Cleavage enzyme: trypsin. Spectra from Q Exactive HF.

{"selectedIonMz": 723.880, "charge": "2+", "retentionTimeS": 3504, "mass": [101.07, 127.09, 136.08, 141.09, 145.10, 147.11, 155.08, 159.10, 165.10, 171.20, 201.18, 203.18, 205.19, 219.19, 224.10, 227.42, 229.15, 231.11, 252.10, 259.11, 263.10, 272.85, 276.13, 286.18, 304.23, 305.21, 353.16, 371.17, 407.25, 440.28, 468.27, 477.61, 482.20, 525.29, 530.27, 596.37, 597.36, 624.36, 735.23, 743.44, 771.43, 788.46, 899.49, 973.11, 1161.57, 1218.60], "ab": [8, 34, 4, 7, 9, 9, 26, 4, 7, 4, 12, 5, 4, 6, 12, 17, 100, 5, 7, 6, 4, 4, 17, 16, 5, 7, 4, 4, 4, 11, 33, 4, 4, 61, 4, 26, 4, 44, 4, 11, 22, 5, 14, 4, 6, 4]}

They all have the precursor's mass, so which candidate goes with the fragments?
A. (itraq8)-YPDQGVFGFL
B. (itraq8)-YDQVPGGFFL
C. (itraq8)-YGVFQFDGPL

Answer: C, (itraq8)-YGVFQFDGPL. Count of matched b and y ions: 1 for A, 1 for B and 9 for C.

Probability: 99%
Peak identities:
229.15	y2+
286.18	y3+
468.27	b1+
525.29	b2+
624.36	b3+
771.43	b4+
899.49	b5+
1161.57	b7+
1218.60	b8+
440.28	a1+
596.37	a3+
743.44	a4+
127.09	int GP-CO
155.08	int GP
263.10	int FD
276.13	int FQ
101.07	imm. Q
136.08	imm. Y